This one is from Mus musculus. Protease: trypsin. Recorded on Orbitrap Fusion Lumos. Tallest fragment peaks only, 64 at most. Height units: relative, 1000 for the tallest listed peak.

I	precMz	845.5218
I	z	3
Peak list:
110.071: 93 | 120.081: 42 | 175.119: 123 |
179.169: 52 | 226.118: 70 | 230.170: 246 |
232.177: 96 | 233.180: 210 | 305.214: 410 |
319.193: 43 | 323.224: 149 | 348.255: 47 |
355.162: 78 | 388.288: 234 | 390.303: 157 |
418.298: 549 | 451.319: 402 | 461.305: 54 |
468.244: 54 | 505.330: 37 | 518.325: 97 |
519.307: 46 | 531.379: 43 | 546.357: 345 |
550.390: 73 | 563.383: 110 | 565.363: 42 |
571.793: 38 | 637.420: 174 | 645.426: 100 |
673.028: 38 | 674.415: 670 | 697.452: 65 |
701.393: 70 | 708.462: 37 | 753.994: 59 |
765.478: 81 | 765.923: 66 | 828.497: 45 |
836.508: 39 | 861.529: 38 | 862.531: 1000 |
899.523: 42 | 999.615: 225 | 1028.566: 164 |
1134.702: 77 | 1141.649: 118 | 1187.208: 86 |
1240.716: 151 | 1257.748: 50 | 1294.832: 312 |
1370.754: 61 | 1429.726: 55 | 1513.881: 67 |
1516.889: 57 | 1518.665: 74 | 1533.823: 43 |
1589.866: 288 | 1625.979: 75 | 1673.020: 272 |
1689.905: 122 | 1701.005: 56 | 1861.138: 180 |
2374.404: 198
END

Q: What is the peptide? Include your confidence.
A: (tmtpro)-LQQPGAELVK(tmtpro)PGASVK(tmtpro) [very strong, 99%]

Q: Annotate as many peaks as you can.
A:
y1 451.32
y2 550.39
y3 637.42
y4 708.46
y5 765.48
y6 862.53
y7 1294.83
y8^2 697.45
y9^2 753.99
y13 1861.14
b1 418.30
b2 546.36
b3 674.42
b6 899.52
b7 1028.57
b8 1141.65
b9 1240.72
b10 1673.02
a1 390.30
int QP 226.12
int PGAE 355.16
int PGAEL 468.24
cleaved tag 305.21

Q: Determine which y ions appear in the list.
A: y1, y2, y3, y4, y5, y6, y7, y8, y9 and y13.